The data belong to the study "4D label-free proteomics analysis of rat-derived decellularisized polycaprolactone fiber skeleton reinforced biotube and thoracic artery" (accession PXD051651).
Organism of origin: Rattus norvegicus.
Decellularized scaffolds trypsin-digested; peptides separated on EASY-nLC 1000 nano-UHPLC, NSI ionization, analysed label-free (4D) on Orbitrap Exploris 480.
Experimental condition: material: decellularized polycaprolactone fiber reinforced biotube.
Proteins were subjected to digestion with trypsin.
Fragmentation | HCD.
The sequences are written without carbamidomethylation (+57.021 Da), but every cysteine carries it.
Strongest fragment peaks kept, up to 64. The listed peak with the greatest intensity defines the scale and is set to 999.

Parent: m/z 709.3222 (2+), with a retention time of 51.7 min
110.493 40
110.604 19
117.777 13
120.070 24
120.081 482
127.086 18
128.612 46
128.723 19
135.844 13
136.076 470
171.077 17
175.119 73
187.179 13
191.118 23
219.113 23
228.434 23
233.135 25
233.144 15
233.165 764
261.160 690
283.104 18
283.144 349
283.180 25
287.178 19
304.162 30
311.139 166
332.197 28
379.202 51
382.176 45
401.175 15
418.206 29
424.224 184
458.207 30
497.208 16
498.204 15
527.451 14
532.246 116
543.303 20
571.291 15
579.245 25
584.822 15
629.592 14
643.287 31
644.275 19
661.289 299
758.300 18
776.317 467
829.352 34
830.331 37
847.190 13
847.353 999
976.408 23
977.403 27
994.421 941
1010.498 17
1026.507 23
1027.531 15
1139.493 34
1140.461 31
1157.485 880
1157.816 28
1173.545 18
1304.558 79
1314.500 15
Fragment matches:
mz,ion
175.119,y1 +R
304.162,y2 +E
418.206,y3 +N
532.246,y4 +N
661.289,y5 +E
776.317,y6 +D
847.353,y7 +A
994.421,y8 +F
1157.485,y9 +Y
579.245,y9++
1304.558,y10 +F
261.160,b2 +LF
424.224,b3 +Y
571.291,b4 +F
401.175,y3-NH3
758.300,y6-H2O
830.331,y7-NH3
976.408,y8-H2O
977.403,y8-NH3
1140.461,y9-NH3
233.165,a2
191.118,int. FA-CO
219.113,int. FA
283.144,int. FY-CO
311.139,int. FY
382.176,int. YFA
458.207,int. FYF
120.081,immonium F
136.076,immonium Y
Proposed peptide: LFYFADENNER [very high]
Molecular formula: C64H88N16O21; Calculated monoisotopic mass: 1416.6310 Da; Precursor mass error: -0.8 ppm; Share of listed intensity explained: 91%; Bonds covered: 10 of 10; Source protein: Translocation associated membrane protein 2 (Tram2, A0ABK0LU55); Protein positions: 260-270; Species: Rattus norvegicus; Residues the ladder does not order: none